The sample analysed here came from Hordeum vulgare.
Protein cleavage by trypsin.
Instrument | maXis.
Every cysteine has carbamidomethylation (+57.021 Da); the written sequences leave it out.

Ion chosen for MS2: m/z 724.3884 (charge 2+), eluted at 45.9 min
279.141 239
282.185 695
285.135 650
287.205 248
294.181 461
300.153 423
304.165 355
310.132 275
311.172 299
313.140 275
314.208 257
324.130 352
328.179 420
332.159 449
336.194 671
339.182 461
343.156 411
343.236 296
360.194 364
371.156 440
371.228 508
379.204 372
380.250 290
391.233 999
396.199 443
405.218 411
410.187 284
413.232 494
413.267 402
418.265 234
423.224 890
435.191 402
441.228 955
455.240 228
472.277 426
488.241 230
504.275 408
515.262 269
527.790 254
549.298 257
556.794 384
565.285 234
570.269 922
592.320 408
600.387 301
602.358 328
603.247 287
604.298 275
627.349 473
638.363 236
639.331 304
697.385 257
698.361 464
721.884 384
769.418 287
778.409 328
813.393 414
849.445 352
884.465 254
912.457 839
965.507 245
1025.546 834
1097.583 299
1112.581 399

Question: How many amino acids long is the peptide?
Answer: 13 residues in total.

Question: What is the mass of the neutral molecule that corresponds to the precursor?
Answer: The neutral mass is 1446.762 Da, from (m/z − 1.00728) × 2.

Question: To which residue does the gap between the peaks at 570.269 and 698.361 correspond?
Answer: The residue matching the gap of 128.092 is lysine (K), residue mass 128.095.

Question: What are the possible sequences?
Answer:
1) FVGHEKDVLSVAF, 0.99

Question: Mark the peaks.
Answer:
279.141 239 unassigned
282.185 695 unassigned
285.135 650 unassigned
287.205 248 unassigned
294.181 461 unassigned
300.153 423 unassigned
304.165 355 b3
310.132 275 unassigned
311.172 299 unassigned
313.140 275 unassigned
314.208 257 unassigned
324.130 352 GHE internal
328.179 420 unassigned
332.159 449 unassigned
336.194 671 y3
339.182 461 unassigned
343.156 411 unassigned
343.236 296 unassigned
360.194 364 unassigned
371.156 440 unassigned
371.228 508 LSVA internal
379.204 372 unassigned
380.250 290 unassigned
391.233 999 unassigned
396.199 443 unassigned
405.218 411 y4-18
410.187 284 unassigned
413.232 494 a4
413.267 402 unassigned
418.265 234 unassigned
423.224 890 y4
435.191 402 unassigned
441.228 955 b4
455.240 228 unassigned
472.277 426 unassigned
488.241 230 unassigned
504.275 408 y9^2
515.262 269 unassigned
527.790 254 unassigned
549.298 257 unassigned
556.794 384 b10^2
565.285 234 unassigned
570.269 922 b5
592.320 408 y11-18^2
600.387 301 unassigned
602.358 328 unassigned
603.247 287 unassigned
604.298 275 unassigned
627.349 473 unassigned
638.363 236 unassigned
639.331 304 unassigned
697.385 257 unassigned
698.361 464 b6
721.884 384 unassigned
769.418 287 unassigned
778.409 328 unassigned
813.393 414 b7
849.445 352 unassigned
884.465 254 a8
912.457 839 b8
965.507 245 unassigned
1025.546 834 b9
1097.583 299 unassigned
1112.581 399 b10

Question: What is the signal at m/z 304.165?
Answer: It is b3 at m/z 304.165: the first 3 residues (FVG), charge 1+.